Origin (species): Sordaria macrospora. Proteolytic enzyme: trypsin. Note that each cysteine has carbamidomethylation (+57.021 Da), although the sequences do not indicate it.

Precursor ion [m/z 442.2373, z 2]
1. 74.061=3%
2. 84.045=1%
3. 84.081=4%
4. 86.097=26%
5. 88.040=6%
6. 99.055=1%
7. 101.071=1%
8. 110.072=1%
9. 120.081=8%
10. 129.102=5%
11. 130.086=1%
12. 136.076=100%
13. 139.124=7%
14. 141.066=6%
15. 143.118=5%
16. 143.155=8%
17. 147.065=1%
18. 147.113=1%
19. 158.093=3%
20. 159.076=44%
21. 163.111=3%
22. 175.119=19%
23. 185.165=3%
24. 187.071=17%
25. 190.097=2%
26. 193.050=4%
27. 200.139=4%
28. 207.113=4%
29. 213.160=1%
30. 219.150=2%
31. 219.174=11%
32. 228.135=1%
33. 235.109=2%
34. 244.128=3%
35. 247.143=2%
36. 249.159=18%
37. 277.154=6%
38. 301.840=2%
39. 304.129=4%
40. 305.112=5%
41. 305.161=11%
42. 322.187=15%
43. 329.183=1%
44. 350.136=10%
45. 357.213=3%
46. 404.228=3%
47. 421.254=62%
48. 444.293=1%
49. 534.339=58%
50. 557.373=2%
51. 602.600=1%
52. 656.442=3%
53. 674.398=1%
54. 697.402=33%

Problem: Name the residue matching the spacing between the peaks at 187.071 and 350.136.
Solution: It works out to 163.065, which fits tyrosine (Y) (residue mass 163.063).

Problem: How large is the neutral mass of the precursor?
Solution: Taking the proton mass 1.00728 off the m/z and then multiplying by 2 gives 882.460 Da.

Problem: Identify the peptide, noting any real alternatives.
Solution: DAYLVFR
Reliability: high, 99%

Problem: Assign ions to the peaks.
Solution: 175.119 -> y1, 322.187 -> y2, 421.254 -> y3, 534.339 -> y4, 697.402 -> y5, 187.071 -> b2, 350.136 -> b3, 158.093 -> y1-NH3, 305.161 -> y2-NH3, 404.228 -> y3-NH3, 88.040 -> a1, 159.076 -> a2, 185.165 -> int LV-CO, 207.113 -> int AY-CO, 213.160 -> int LV, 219.150 -> int VF-CO, 235.109 -> int AY, 247.143 -> int VF, 249.159 -> int YL-CO, 277.154 -> int YL, 86.097 -> immonium L/I, 120.081 -> immonium F, 136.076 -> immonium Y

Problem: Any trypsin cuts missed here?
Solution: Missed cleavages: none.

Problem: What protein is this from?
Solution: SEC7 domain-containing protein (SMACR_09048, A0A8S8ZE57), residues 317 to 323.